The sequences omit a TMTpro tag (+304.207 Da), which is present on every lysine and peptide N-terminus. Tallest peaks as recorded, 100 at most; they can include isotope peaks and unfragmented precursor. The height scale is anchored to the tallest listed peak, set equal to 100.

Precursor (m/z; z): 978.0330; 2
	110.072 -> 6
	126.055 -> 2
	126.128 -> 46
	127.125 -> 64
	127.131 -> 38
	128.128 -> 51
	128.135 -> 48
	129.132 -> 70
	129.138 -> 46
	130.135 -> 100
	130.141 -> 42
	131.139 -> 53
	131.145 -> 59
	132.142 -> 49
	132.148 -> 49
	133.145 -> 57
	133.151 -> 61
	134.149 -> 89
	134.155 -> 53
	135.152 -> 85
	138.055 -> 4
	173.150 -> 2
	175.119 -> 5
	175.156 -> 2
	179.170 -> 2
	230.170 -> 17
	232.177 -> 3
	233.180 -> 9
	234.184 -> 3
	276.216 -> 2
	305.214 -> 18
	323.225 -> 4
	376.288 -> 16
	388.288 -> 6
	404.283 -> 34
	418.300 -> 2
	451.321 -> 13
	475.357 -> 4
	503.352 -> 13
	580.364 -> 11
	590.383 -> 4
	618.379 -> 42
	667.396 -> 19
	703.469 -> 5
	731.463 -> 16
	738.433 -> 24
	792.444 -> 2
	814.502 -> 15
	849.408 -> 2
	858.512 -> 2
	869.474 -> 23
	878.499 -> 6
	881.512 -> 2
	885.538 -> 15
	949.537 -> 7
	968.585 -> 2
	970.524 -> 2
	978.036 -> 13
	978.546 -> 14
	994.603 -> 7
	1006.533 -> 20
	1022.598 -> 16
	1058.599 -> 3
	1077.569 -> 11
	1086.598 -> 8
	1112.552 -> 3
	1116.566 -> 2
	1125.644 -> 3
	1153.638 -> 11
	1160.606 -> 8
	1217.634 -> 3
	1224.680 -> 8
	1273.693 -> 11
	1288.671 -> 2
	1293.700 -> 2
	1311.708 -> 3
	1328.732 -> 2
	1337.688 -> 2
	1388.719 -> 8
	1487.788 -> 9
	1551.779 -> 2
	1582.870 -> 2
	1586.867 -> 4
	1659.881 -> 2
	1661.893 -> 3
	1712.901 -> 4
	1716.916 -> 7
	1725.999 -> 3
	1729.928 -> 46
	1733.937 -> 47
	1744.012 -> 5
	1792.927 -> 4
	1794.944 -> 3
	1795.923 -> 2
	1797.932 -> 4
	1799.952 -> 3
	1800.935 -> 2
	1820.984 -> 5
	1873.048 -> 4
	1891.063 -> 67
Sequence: VVDLM(+15.99)AHMASKE
Match confidence: confident
Alternative assignments: none
Calculated mass: 1954.0513 Da | Mass error: +0.1 ppm | Observed mass: 1954.051 Da | Stretches of unproven order: K11-E12
Fragment assignments: 130.135: reporter ion, 134.149: reporter ion, 135.152: reporter ion, 129.132: reporter ion, 127.125: reporter ion, 133.151: reporter ion, 131.145: reporter ion, 133.145: reporter ion, 131.139: reporter ion, 134.155: reporter ion, 128.128: reporter ion, 132.142: reporter ion, 132.148: reporter ion, 128.135: reporter ion, 129.138: reporter ion, 126.128: reporter ion, 130.141: reporter ion, 618.379: b3+, 127.131: reporter ion, 404.283: b1+, 738.433: y4+, 869.474: y5+, 1006.533: y6+, 667.396: y3+, 305.214: cleaved tag, 731.463: b4+, 376.288: a1+, 1022.598: b7-CH4SO+, 885.538: b6-CH4SO+, 814.502: b5-CH4SO+, 978.546: precursor++ iso1, 503.352: b2+, 978.036: precursor++, 1153.638: b8-CH4SO+, 1273.693: y9-CH4SO+, 580.364: y2+, 1077.569: y7+, 1487.788: y11-CH4SO+, 1160.606: y8-CH4SO+, 1224.680: b9-CH4SO+, 1388.719: y10-CH4SO+, 1086.598: b7+, 949.537: b6+, 878.499: b5+, 110.072: Imm-H, 1744.012: b11-CH4SO+, 703.469: a4+, 590.383: a3+, 475.357: a2+, 1311.708: b10-CH4SO+, 1058.599: a7+, 1217.634: b8+, 1288.671: b9+, 1337.688: y9+, 1551.779: y11+

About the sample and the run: This one is from Homo sapiens. The sample was digested using trypsin. Acquired on Q Exactive HF-X. Where isotope peaks gave a fragment's charge, it was converted to its singly charged m/z.